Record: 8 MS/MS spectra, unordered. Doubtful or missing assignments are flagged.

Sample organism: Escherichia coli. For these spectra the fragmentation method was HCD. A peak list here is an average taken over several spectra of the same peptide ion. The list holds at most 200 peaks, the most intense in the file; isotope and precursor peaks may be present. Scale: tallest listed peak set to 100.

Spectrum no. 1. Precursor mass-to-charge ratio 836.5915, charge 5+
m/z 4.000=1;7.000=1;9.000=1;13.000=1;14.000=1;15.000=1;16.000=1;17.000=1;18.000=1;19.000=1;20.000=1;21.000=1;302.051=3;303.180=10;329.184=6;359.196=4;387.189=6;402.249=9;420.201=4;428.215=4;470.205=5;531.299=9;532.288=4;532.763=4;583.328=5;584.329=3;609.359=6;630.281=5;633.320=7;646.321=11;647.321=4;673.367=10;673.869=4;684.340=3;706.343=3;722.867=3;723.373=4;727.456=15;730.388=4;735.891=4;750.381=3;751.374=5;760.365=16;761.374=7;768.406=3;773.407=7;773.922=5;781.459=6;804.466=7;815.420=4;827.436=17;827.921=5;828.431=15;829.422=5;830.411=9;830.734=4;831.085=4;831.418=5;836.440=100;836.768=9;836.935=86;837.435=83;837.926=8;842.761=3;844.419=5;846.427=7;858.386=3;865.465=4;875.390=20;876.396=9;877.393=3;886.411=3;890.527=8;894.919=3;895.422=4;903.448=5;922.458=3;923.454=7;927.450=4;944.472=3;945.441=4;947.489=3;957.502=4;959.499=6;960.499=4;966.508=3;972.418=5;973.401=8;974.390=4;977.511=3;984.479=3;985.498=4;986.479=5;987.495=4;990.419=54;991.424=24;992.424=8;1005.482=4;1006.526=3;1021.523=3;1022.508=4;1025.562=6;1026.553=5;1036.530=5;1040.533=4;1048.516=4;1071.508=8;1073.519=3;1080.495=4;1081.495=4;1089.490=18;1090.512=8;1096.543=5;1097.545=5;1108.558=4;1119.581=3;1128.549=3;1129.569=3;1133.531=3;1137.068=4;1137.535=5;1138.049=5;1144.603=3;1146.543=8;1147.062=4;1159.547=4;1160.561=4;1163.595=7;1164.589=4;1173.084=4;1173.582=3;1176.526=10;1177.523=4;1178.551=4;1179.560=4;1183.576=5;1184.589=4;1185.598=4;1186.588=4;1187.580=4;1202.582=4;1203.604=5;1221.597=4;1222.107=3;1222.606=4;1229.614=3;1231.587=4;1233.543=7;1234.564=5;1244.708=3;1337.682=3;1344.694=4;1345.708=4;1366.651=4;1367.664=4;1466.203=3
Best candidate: DSAINEGFNTAKPWADAVISNRPFAGN(+0.98)TGSVDDNDEVQR (confidence 45%); or DSAINEGFNTAKPWADAVISN(+0.98)RPFAGNTGSVDDNDEVQR (confidence 40%)
Peak annotations (top candidate): 303.18 = y2, 359.20 = a4, 387.19 = b4, 402.25 = y3, 428.22 = internal AINE, 470.21 = internal PWAD, 531.30 = y4, 630.28 = b6, 646.32 = y5, 647.32 = y5 isotope, 760.37 = y6, 761.37 = y6 isotope, 875.39 = y7, 876.40 = y7 isotope, 877.39 = y7 2nd isotope, 886.41 = b17-NH3^2+, 894.92 = b17^2+, 895.42 = b17^2+ isotope, 945.44 = y26^3+, 972.42 = y8-H2O, 973.40 = y8-NH3, 974.39 = y8-NH3 isotope, 990.42 = y8, 991.42 = y8 isotope, 992.42 = y8 2nd isotope, 1081.50 = y20-NH3^2+, 1089.49 = y9, 1137.54 = y21-H2O^2+, 1138.05 = y21-H2O^2+ isotope, 1146.54 = y21^2+, 1147.06 = y21^2+ isotope, 1176.53 = y10, 1177.52 = y10 isotope, 1178.55 = b34^3+, 1231.59 = y23^2+, 1233.54 = y11, 1234.56 = y11 isotope, 1466.20 = y27^2+

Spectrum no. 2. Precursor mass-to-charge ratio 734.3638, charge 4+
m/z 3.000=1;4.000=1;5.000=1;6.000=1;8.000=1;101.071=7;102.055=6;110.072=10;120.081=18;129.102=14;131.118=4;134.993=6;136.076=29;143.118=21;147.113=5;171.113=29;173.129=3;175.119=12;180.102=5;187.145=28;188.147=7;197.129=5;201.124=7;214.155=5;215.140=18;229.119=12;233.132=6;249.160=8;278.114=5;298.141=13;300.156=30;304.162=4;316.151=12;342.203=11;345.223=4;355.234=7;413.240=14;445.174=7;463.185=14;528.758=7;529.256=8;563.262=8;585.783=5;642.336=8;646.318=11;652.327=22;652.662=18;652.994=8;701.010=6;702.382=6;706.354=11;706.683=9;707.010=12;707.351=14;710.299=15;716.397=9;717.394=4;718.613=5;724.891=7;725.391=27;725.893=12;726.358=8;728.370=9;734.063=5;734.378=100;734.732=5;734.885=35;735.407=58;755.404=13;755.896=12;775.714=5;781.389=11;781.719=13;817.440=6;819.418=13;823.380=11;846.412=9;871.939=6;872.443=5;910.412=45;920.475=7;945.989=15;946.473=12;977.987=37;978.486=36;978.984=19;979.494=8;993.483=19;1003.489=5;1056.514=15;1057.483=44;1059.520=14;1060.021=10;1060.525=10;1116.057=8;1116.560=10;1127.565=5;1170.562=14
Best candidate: DSLM(+15.99)LQLYPDAELRESHTIDVLM(+15.99)GR (confidence 90%)
Mods: oxidation on M4 and oxidation on M23; Taxon: Escherichia coli
Peak annotations: 101.07 = Q immonium, 102.06 = E immonium, 110.07 = H immonium, 136.08 = Y immonium, 175.12 = y1, 298.14 = b3-H2O, 316.15 = b3, 355.23 = internal LQL, 445.17 = b4-H2O, 463.19 = b4, 652.33 = y17^3+, 652.66 = y17^3+ isotope, 652.99 = y17^3+ 2nd isotope, 706.35 = y6, 819.42 = y7, 871.94 = y15^2+, 872.44 = y15^2+ isotope, 920.48 = y8, 945.99 = y17-CH4SO^2+, 977.99 = y17^2+, 978.49 = y17^2+ isotope, 978.98 = y17^2+ 2nd isotope, 979.49 = y17^2+ 3rd isotope, 1059.52 = y18^2+, 1060.02 = y18^2+ isotope, 1060.53 = y18^2+ 2nd isotope, 1116.06 = y19^2+, 1116.56 = y19^2+ isotope, 1127.57 = y10-NH3

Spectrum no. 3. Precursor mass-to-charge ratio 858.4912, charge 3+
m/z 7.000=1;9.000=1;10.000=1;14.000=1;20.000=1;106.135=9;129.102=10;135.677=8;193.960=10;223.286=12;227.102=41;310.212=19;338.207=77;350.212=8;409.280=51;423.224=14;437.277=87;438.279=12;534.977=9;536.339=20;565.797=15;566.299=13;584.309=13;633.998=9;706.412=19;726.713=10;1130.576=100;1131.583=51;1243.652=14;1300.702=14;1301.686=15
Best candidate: E(-18.01)LLVVAPELTIIGLPEGNWITVSK (confidence 90%)
Mods: cyclisation to pyroglutamate on E1; Taxon: Escherichia coli
Peak annotations: 129.10 = y1-H2O, 227.10 = internal PE, 310.21 = a3, 338.21 = b3, 409.28 = a4, 437.28 = b4, 438.28 = b4 isotope, 536.34 = b5, 565.80 = y10^2+, 566.30 = y10^2+ isotope, 1130.58 = y10, 1131.58 = y10 isotope, 1243.65 = y11, 1300.70 = y12, 1301.69 = y12 isotope

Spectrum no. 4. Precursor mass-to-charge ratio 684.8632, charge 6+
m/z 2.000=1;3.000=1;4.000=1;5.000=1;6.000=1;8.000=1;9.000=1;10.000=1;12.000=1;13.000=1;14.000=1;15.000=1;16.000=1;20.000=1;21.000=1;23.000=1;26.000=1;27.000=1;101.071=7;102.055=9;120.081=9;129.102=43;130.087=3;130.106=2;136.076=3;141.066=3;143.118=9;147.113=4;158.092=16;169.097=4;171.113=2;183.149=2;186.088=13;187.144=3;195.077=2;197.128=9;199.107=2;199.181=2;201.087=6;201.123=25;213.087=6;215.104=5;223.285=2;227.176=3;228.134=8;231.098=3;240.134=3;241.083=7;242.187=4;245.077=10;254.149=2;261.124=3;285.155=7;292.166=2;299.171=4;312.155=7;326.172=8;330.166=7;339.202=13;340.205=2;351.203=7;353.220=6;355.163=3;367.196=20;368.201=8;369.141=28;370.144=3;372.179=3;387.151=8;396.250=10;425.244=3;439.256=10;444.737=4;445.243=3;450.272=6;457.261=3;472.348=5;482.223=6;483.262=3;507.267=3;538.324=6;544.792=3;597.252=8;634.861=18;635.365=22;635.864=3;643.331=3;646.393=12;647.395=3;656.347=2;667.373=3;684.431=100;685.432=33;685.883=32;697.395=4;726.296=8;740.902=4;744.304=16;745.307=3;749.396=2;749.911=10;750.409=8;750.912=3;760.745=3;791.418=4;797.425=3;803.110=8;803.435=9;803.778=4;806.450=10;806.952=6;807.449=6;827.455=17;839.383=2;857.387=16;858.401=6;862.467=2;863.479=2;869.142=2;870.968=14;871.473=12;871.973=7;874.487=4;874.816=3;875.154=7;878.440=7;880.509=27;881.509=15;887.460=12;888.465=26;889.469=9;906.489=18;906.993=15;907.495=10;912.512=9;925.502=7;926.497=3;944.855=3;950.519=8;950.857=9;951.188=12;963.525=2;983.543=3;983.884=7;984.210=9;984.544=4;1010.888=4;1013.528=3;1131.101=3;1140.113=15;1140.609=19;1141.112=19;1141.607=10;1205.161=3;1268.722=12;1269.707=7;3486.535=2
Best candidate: EEQLDELLN(+0.98)AVDITLKPEQIAELETPYKPHPVVGFK (confidence 99%)
Mods: deamidation on N9; Taxon: Escherichia coli
Peak annotations: 101.07 = Q immonium, 102.06 = a1, 120.08 = F immonium, 129.10 = y1-H2O, 130.09 = y1-NH3, 130.11 = y1-H2O isotope, 136.08 = Y immonium, 147.11 = y1, 231.10 = a2, 241.08 = b2-H2O, 312.16 = internal DIT-H2O, 330.17 = internal DIT, 351.20 = y3, 353.22 = internal PVVG, 355.16 = internal PEQ, 369.14 = b3-H2O, 370.14 = b3-H2O isotope, 372.18 = internal ELE, 387.15 = b3, 450.27 = y4, 457.26 = y12^3+, 482.22 = b4-H2O, 483.26 = internal KPEQ, 597.25 = b5-H2O, 634.86 = y11^2+, 635.37 = y11^2+ isotope, 635.86 = y11^2+ 2nd isotope, 646.39 = y6, 647.40 = y6 isotope, 726.30 = b6-H2O, 740.90 = y13-H2O^2+, 744.30 = b6, 745.31 = b6 isotope, 749.91 = y13^2+, 750.41 = y13^2+ isotope, 750.91 = y13^2+ 2nd isotope, 803.11 = y21^3+, 803.44 = y21^3+ isotope, 803.78 = y21^3+ 2nd isotope, 806.45 = y14^2+, 806.95 = y14^2+ isotope, 807.45 = y14^2+ 2nd isotope, 839.38 = b7-H2O, 857.39 = b7, 858.40 = b7 isotope, 862.47 = y15-NH3^2+, 863.48 = y8-NH3, 870.97 = y15^2+, 871.47 = y15^2+ isotope, 871.97 = y15^2+ 2nd isotope, 874.49 = y23^3+, 874.82 = y23^3+ isotope, 875.15 = y23^3+ 2nd isotope, 880.51 = y8, 881.51 = y8 isotope, 906.49 = y16^2+, 906.99 = y16^2+ isotope, 907.50 = y16^2+ 2nd isotope, 950.52 = y25^3+, 950.86 = y25^3+ isotope, 951.19 = y25^3+ 2nd isotope, 983.54 = y26^3+, 983.88 = y26^3+ isotope, 984.21 = y26^3+ 2nd isotope, 984.54 = y26^3+ 3rd isotope, 1131.10 = y20-H2O^2+, 1140.11 = y20^2+, 1140.61 = y20^2+ isotope, 1141.11 = y20^2+ 2nd isotope, 1141.61 = y20^2+ 3rd isotope, 1268.72 = y11, 1269.71 = y11 isotope

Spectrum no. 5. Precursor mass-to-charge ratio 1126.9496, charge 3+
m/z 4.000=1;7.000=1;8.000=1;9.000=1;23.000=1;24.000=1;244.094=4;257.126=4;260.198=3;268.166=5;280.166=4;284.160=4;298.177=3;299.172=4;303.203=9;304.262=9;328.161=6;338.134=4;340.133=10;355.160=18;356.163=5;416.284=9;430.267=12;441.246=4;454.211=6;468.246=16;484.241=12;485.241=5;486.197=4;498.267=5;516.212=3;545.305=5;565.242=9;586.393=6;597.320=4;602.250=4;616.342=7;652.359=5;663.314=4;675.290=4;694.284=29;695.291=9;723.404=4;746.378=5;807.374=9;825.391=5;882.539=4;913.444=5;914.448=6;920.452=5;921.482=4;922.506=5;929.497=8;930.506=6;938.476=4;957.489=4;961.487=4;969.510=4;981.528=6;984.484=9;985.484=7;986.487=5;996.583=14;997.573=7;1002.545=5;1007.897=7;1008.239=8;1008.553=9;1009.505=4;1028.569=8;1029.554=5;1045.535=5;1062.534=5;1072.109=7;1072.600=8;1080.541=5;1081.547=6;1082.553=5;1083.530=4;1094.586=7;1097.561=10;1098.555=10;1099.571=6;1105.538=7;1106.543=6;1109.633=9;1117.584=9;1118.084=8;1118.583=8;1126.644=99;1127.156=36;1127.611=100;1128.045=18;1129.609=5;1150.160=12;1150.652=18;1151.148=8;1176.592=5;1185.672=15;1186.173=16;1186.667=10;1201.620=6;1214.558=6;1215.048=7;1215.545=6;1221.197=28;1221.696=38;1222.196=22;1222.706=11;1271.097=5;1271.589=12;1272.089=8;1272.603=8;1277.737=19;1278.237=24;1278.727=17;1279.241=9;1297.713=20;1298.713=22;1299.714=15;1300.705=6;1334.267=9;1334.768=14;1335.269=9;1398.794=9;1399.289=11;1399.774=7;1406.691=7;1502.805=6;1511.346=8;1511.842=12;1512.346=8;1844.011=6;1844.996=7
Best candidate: EPMPQELIAAGVSLVSFSGDKLLGGPQAGIIVGK (confidence 99%)
Mods: none; Taxon: Escherichia coli
Peak annotations: 257.13 = internal QAG, 299.17 = internal AAGV, 303.20 = y3, 340.13 = b3-H2O, 355.16 = internal PQE, 356.16 = internal PQE isotope, 416.28 = y4, 454.21 = internal PMPQ, 468.25 = internal PQEL, 486.20 = internal MPQE, 565.24 = b5-H2O, 586.39 = y6, 652.36 = internal PQELIA, 694.28 = b6-H2O, 695.29 = b6-H2O isotope, 807.37 = b7-H2O, 825.39 = b7, 882.54 = y9, 920.45 = b8-H2O, 922.51 = y19^2+, 938.48 = b8, 996.58 = y11, 997.57 = y11 isotope, 1007.90 = y31^3+, 1008.24 = y31^3+ isotope, 1009.51 = b9, 1028.57 = y21^2+, 1062.53 = b10-H2O, 1072.11 = y22^2+, 1072.60 = y22^2+ isotope, 1080.54 = b10, 1081.55 = b10 isotope, 1082.55 = b10 2nd isotope, 1150.16 = y24^2+, 1150.65 = y24^2+ isotope, 1151.15 = y24^2+ 2nd isotope, 1185.67 = y25^2+, 1186.17 = y25^2+ isotope, 1186.67 = y25^2+ 2nd isotope, 1221.20 = y26^2+, 1221.70 = y26^2+ isotope, 1222.20 = y26^2+ 2nd isotope, 1222.71 = y26^2+ 3rd isotope, 1277.74 = y27^2+, 1278.24 = y27^2+ isotope, 1278.73 = y27^2+ 2nd isotope, 1279.24 = y27^2+ 3rd isotope, 1297.71 = b26^2+, 1334.27 = y28^2+, 1334.77 = y28^2+ isotope, 1335.27 = y28^2+ 2nd isotope, 1398.79 = y29^2+, 1399.29 = y29^2+ isotope, 1399.77 = y29^2+ 2nd isotope, 1502.81 = y31-NH3^2+, 1511.35 = y31^2+, 1511.84 = y31^2+ isotope, 1512.35 = y31^2+ 2nd isotope, 1844.01 = y19, 1845.00 = y19 isotope

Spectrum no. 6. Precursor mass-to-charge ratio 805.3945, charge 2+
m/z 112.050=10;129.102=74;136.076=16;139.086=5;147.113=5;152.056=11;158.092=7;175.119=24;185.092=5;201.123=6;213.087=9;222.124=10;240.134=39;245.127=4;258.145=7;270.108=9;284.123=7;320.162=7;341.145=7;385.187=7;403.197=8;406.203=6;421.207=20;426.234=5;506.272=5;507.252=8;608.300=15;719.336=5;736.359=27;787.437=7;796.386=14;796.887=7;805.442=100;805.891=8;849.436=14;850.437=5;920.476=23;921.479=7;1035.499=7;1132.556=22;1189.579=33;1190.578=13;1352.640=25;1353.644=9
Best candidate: EKYGPDAIQTTGSSR (confidence 99%)
Mods: none; Taxon: Escherichia coli
Peak annotations: 136.08 = Y immonium, 158.09 = y1-NH3, 175.12 = y1, 185.09 = internal PD-CO, 213.09 = internal PD, 240.13 = b2-H2O, 245.13 = y2-NH3, 258.15 = b2, 270.11 = internal GPD, 284.12 = internal PDA, 341.15 = internal GPDA, 403.20 = b3-H2O, 406.20 = y4, 421.21 = b3, 507.25 = y5, 608.30 = y6, 719.34 = y7-NH3, 736.36 = y7, 796.39 = prec-H2O^2+, 796.89 = prec-H2O^2+ isotope, 849.44 = y8, 850.44 = y8 isotope, 920.48 = y9, 921.48 = y9 isotope, 1035.50 = y10, 1132.56 = y11, 1189.58 = y12, 1190.58 = y12 isotope, 1352.64 = y13, 1353.64 = y13 isotope

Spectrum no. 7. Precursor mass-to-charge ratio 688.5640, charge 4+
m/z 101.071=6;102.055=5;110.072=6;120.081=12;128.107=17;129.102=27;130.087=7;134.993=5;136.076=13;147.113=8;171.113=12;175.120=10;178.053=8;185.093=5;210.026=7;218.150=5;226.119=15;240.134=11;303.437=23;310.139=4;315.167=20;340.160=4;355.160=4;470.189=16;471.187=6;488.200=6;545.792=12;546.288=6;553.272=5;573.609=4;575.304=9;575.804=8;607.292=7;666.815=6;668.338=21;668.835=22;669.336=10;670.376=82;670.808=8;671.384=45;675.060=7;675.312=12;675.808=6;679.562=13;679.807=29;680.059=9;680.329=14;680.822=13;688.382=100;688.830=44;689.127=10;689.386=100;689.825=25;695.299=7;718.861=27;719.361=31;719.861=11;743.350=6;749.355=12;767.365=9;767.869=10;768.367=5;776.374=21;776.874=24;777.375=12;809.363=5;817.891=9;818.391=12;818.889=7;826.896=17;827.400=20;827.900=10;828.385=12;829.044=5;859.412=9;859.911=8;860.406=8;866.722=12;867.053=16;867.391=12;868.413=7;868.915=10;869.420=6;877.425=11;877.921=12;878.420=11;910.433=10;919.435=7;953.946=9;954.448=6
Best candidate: E(-18.01)KDDPQN(+0.98)STTTDTGETPRIEGFSSR (confidence 99%)
Mods: cyclisation to pyroglutamate on E1 and deamidation on N7; Taxon: Escherichia coli
Peak annotations: 101.07 = Q immonium, 102.06 = E immonium, 120.08 = F immonium, 175.12 = y1, 240.13 = b2, 355.16 = b3, 470.19 = b4, 471.19 = b4 isotope, 553.27 = y5, 575.30 = y10^2+, 575.80 = y10^2+ isotope, 668.34 = y12^2+, 668.84 = y12^2+ isotope, 669.34 = y12^2+ 2nd isotope, 695.30 = b6, 718.86 = y13^2+, 719.36 = y13^2+ isotope, 719.86 = y13^2+ 2nd isotope, 767.37 = y14-H2O^2+, 767.87 = y14-H2O^2+ isotope, 768.37 = y14-H2O^2+ 2nd isotope, 776.37 = y14^2+, 776.87 = y14^2+ isotope, 777.38 = y14^2+ 2nd isotope, 817.89 = y15-H2O^2+, 818.39 = y15-NH3^2+, 818.89 = y15-NH3^2+ isotope, 826.90 = y15^2+, 827.40 = y15^2+ isotope, 827.90 = y15^2+ 2nd isotope, 868.41 = y16-H2O^2+, 868.92 = y16-NH3^2+, 869.42 = y16-NH3^2+ isotope, 877.43 = y16^2+, 877.92 = y16^2+ isotope, 878.42 = y16^2+ 2nd isotope, 919.44 = y17-NH3^2+

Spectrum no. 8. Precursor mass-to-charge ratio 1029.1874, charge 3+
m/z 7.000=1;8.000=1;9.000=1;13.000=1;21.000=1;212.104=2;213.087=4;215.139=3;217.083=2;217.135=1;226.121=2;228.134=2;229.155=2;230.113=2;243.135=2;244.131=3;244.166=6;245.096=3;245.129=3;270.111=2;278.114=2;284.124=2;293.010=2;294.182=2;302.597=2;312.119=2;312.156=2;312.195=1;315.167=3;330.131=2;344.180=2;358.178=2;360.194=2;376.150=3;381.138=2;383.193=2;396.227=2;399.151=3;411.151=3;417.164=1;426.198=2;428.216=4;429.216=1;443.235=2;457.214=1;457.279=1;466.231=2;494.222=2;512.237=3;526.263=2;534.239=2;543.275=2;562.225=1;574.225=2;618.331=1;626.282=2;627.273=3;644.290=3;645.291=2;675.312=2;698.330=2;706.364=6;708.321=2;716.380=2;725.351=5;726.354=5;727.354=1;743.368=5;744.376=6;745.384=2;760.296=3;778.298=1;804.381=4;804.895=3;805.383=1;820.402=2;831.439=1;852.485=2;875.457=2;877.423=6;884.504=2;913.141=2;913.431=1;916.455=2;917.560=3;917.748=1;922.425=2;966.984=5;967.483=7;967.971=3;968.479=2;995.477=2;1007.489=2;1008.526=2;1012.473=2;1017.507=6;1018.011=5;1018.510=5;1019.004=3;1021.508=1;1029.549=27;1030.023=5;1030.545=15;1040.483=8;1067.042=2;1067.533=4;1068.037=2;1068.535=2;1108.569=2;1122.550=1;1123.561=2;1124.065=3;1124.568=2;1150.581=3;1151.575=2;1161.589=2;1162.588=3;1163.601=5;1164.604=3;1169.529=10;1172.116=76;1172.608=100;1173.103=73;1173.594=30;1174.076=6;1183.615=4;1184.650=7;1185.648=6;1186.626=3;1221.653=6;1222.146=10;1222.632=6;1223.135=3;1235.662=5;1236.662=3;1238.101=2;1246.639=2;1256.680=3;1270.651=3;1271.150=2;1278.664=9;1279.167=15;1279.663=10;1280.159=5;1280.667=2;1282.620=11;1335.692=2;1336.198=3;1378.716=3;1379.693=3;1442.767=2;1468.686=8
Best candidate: EAESLNVPLVTPVEGAEDEREVTFLWR (confidence 90%)
Mods: none
Peak annotations: 217.08 = internal ES, 228.13 = internal LN, 312.12 = b3-H2O, 315.17 = internal SLN, 330.13 = b3, 344.18 = y2-NH3, 383.19 = internal PVEG, 399.15 = b4-H2O, 417.16 = b4, 512.24 = b5-H2O, 618.33 = y9^2+, 626.28 = b6-H2O, 627.27 = b6-NH3, 644.29 = b6, 645.29 = b6 isotope, 725.35 = b7-H2O, 726.35 = b7-NH3, 727.35 = b7-NH3 isotope, 743.37 = b7, 804.38 = y13^2+, 804.90 = y13^2+ isotope, 805.38 = y13^2+ 2nd isotope, 966.98 = y16^2+, 967.48 = y16^2+ isotope, 967.97 = y16^2+ 2nd isotope, 968.48 = y16^2+ 3rd isotope, 1008.53 = y17-H2O^2+, 1017.51 = y17^2+, 1018.01 = y17^2+ isotope, 1018.51 = y17^2+ 2nd isotope, 1019.00 = y17^2+ 3rd isotope, 1067.04 = y18^2+, 1067.53 = y18^2+ isotope, 1068.04 = y18^2+ 2nd isotope, 1068.54 = y18^2+ 3rd isotope, 1123.56 = y19^2+, 1124.07 = b21-H2O^2+, 1124.57 = b21-H2O^2+ isotope, 1163.60 = y20-NH3^2+, 1172.12 = y20^2+, 1172.61 = y20^2+ isotope, 1173.10 = y20^2+ 2nd isotope, 1173.59 = y20^2+ 3rd isotope, 1174.08 = b22-NH3^2+, 1221.65 = y21^2+, 1222.15 = y21^2+ isotope, 1222.63 = y21^2+ 2nd isotope, 1223.14 = y21^2+ 3rd isotope, 1235.66 = y9, 1236.66 = y9 isotope, 1278.66 = y22^2+, 1279.17 = y22^2+ isotope, 1279.66 = y22^2+ 2nd isotope, 1280.16 = y22^2+ 3rd isotope, 1378.72 = y24^2+